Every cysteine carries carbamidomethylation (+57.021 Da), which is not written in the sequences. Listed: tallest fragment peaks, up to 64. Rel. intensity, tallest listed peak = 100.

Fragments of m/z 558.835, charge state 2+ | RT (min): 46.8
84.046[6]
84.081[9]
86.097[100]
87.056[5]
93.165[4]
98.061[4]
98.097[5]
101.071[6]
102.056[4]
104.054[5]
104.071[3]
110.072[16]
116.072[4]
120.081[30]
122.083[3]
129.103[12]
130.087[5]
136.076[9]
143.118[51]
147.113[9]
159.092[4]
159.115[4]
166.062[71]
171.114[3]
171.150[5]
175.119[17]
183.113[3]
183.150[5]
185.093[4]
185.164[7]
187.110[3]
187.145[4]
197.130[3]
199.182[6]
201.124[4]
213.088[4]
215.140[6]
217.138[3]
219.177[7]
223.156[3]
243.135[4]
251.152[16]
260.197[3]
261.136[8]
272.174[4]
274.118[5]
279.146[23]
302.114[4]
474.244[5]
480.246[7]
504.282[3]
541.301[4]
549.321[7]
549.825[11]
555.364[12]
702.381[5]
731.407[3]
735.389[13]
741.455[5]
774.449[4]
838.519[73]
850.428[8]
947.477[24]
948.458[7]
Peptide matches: {"[Formyl]-HLPSVPGLLR": "fairly confident, 85%"}
Calculated mass: 1115.6451 Da
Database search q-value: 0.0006
Protein match: Amine oxidase [flavin-containing] B (MAOB, P27338)
Position in protein: 485-494
Species: Homo sapiens
Observed mass: 1115.655 Da
Peaks accounted for: 86.10 (L/I immonium), 110.07 (H immonium), 143.12 (internal GL-CO), 159.12 (internal SV-CO), 166.06 (b1), 171.11 (internal GL), 175.12 (y1), 185.09 (internal PS), 187.11 (internal SV), 197.13 (internal VP), 251.15 (a2), 261.14 (b2-H2O), 279.15 (b2), 549.83 (prec-H2O^2), 555.36 (y5), 838.52 (y8)

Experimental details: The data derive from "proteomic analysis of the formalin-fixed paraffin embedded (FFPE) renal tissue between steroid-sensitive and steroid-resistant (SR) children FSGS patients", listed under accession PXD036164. Derived from Homo sapiens. Experimental condition: material: kidney biopsy, formalin-fixed paraffin-embedded; clinical group: focal segmental glomerulosclerosis (children). Proteolysis: trypsin. The instrument was Q Exactive HF, and the fragmentation method was HCD.